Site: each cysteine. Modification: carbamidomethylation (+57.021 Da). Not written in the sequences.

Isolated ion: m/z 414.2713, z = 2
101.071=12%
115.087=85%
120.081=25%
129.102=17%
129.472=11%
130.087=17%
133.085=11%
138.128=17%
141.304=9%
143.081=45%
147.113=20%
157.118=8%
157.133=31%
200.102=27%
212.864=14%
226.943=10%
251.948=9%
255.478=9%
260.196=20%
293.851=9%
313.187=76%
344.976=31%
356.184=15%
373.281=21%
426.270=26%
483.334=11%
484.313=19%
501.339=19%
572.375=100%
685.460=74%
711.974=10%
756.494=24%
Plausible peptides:
1) AALAQLLK - 0.99
Mass error: +0.5 ppm | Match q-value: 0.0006 | Measured neutral mass: 826.528 Da | Residues the ladder does not order: none
Peak identities: 101.071 imm Q | 115.087 a2 | 129.102 y1-H2O | 130.087 y1-NH3 | 143.081 b2 | 147.113 y1 | 200.102 internal-AQ | 260.196 y2 | 313.187 internal-LAQ | 373.281 y3 | 426.270 internal-LAQL | 484.313 y4-NH3 | 501.339 y4 | 572.375 y5 | 685.460 y6 | 756.494 y7

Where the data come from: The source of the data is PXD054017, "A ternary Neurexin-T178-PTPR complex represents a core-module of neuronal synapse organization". Species listed for the study: Mus musculus and Rattus norvegicus. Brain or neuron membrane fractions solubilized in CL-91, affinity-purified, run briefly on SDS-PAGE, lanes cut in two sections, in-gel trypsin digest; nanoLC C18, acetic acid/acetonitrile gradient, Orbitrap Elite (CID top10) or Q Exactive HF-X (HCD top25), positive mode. The sample: genotype: T178B knockdown (shRNA); treatment: affinity purification with anti-PTPRS; method: Q Exactive HF-X, HCD top25. Digestion protease: trypsin.